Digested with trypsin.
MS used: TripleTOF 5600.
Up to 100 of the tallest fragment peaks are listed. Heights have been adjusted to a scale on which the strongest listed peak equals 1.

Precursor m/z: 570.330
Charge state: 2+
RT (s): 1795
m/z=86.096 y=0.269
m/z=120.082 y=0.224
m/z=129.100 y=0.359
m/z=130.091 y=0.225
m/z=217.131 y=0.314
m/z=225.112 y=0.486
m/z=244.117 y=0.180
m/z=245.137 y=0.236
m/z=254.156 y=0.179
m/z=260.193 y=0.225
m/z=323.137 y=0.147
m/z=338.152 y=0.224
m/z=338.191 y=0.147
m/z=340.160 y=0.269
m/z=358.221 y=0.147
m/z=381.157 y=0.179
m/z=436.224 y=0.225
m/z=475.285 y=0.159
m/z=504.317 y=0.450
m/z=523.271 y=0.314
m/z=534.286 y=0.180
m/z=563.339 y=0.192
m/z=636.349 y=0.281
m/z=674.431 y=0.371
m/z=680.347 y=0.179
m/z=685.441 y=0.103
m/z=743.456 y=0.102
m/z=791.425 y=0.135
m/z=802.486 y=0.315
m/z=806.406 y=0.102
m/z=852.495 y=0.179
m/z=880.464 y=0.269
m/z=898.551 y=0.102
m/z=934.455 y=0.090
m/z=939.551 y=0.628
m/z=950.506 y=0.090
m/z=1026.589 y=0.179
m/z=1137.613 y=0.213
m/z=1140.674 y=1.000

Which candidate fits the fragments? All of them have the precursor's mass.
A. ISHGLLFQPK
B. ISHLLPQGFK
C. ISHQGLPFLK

Pick C, ISHQGLPFLK. The matched b and y ions number 3 for A, 3 for B and 9 for C.

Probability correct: 99%
Peak identities:
86.096	immonium L/I
120.082	immonium F
260.193	y2
504.317	y4
523.271	b5
636.349	b6
674.431	y6
802.486	y7
880.464	b8
939.551	y8
1026.589	y9